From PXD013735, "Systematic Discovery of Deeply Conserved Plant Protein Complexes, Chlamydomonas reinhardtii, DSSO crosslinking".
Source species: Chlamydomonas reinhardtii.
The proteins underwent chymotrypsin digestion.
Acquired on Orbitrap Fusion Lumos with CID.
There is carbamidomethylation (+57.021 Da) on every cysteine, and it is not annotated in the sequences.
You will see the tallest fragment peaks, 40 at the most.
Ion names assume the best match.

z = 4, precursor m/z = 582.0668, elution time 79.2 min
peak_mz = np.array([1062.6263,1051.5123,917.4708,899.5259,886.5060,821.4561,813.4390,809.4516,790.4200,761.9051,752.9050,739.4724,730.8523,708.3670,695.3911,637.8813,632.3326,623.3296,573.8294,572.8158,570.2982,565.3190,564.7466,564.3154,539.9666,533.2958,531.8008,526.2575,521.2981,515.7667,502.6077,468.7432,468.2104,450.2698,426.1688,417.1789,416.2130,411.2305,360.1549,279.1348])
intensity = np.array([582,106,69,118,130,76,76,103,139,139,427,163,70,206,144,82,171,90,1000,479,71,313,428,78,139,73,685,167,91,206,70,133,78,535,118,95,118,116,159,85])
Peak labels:
- y8, 899.5259
- y8 2+, 450.2698
- y9 2+ +Y, 531.8008
- y11 2+ +LV, 637.8813
- y12 2+ +D, 695.3911
- y13 2+ +D, 752.9050
- y14 2+ +L, 809.4516
- y14 3+, 539.9666
- b7, 708.3670
- b8 +L, 821.4561
- b8 2+, 411.2305
- b9 2+ +D, 468.7432
- b10 +D, 1051.5123
- b10 2+, 526.2575
- b12 2+ +LV, 632.3326
- b12-H2O 2+, 623.3296
Assignment: TAVHDAILDDLVYPTEIVGKR - 0.90
Modified residues: none | Formula: C104H169N27O33 | Calculated mass: 2324.2376 Da | Mass error: +0.2 ppm | Explained intensity: 41% | Bond coverage: 6 of 20 | From protein: 40S ribosomal protein S7 (CHLRE_12g498900v5, A8JGI9) | Residues: 122-142 | Organism: Chlamydomonas reinhardtii | Neutral mass: 2324.238 Da | Peptide ends: one end was not made by the enzyme | Order not fixed by the main ion series: T1-I7, L11-V12, P14-R21